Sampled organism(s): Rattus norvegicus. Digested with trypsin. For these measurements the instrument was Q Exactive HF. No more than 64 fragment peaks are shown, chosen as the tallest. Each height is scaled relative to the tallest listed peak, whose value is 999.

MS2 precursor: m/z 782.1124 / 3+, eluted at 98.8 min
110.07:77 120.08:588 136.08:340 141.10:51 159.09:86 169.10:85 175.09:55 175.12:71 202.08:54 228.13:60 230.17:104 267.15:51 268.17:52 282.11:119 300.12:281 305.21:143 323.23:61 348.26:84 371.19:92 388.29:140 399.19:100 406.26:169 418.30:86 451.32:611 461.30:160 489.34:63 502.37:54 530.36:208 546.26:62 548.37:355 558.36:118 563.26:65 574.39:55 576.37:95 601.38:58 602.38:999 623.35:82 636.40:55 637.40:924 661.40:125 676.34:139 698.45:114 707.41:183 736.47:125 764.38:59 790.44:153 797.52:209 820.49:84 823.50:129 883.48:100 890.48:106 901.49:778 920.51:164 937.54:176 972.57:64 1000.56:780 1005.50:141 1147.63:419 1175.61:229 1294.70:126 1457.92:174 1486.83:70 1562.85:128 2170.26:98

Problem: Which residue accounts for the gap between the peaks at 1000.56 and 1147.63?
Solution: The distance between the peaks is 147.07, which fits the residue mass of phenylalanine (F), 147.07.

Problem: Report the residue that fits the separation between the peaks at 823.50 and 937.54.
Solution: The separation is 114.04, consistent with asparagine (N) at residue mass 114.04.

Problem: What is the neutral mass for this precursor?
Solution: Using (m/z − 1.00728) × 3, the mass is 2343.315 Da.

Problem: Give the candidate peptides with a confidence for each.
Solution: (tmtpro)-TPVPSDVFFINSVWK(tmtpro)
How sure: 0.99
Lower-ranked matches: nothing close

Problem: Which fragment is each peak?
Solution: imm(F) 120.08; imm(W) 159.09; int NS 202.08; int IN 228.13; int PSD-H2O 282.11; int PSD 300.12; cleaved tag 305.21; int VPSD 399.19; b1 406.26; y1 451.32; int PSDVF 546.26; a3 574.39; b3 602.38; y2 637.40; y3 736.47; y4 823.50; b6-H2O 883.48; b6 901.49; y5 937.54; a7 972.57; b7 1000.56; b8 1147.63; b9 1294.70